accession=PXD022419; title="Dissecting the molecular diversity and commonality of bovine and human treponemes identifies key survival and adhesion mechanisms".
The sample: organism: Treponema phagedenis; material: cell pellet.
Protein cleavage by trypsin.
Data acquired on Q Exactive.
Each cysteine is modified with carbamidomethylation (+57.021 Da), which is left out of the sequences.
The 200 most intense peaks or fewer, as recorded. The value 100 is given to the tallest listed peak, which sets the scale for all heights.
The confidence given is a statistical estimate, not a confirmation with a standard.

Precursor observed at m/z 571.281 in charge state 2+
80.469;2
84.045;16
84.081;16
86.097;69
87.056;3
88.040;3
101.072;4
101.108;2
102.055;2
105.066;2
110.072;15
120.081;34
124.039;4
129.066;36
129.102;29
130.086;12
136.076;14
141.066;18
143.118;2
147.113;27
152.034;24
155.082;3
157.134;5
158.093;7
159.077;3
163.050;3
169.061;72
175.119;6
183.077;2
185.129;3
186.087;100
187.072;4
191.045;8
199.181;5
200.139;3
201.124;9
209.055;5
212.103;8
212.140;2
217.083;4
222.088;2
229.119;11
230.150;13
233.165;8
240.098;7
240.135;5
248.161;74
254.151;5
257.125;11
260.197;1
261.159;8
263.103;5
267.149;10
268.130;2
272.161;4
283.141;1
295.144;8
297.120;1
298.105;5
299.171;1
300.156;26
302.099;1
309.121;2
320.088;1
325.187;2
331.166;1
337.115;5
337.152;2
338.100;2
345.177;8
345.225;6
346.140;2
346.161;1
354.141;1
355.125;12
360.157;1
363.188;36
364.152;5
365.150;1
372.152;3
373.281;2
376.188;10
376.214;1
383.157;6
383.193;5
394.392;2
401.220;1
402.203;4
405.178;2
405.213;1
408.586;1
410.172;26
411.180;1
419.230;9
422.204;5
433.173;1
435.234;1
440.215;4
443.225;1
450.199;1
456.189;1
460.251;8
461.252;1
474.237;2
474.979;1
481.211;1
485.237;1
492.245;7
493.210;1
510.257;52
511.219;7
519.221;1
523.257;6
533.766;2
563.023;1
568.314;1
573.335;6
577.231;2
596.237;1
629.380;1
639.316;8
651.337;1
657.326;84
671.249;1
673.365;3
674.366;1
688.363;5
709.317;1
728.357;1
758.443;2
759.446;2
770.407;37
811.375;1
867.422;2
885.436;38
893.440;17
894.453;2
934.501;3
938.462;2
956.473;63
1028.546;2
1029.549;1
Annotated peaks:
186.087	b2
657.326	y5
248.161	y2
169.061	b2-NH3
86.097	imm. L/I
956.473	y8
510.257	y4
885.436	y7
770.407	y6
363.188	y3
120.081	imm. F
129.102	y1-H2O
147.113	y1
410.172	internal-FFD
300.156	internal-ADI
84.045	imm. Q-NH3
84.081	imm. K-NH3
230.150	y2-H2O
130.086	y1-NH3
355.125	b4-NH3
257.125	b3
229.119	internal-DI
267.149	internal-FF-CO
376.188	internal-DIF
201.124	internal-DI-CO
295.144	internal-FF
639.316	y5-H2O
233.165	internal-IF-CO
345.177	y3-H2O
261.159	internal-IF
240.098	b3-NH3
158.093	a2
492.245	y4-H2O
511.219	internal-FFDT
523.257	internal-DIFF
364.152	internal-FDT
263.103	internal-FD
101.072	imm. Q
217.083	internal-DT
187.072	internal-AD
372.152	b4
159.077	internal-AD-CO
88.040	imm. D
101.108	imm. K
346.140	internal-FDT-H2O
938.462	y8-H2O
533.766	y9-H2O^2
867.422	y7-H2O
354.141	b4-H2O
443.225	y7^2
485.237	b5
346.161	y3-NH3
Best match: GQADIFFDTK
Estimated probability: 0.99
Competing matches: none
Modified residues: none; Theoretical neutral mass: 1140.5451 Da; Intensity explained: 75%; Cleavages seen: 8 of 9; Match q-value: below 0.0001; Measured neutral mass: 1140.547 Da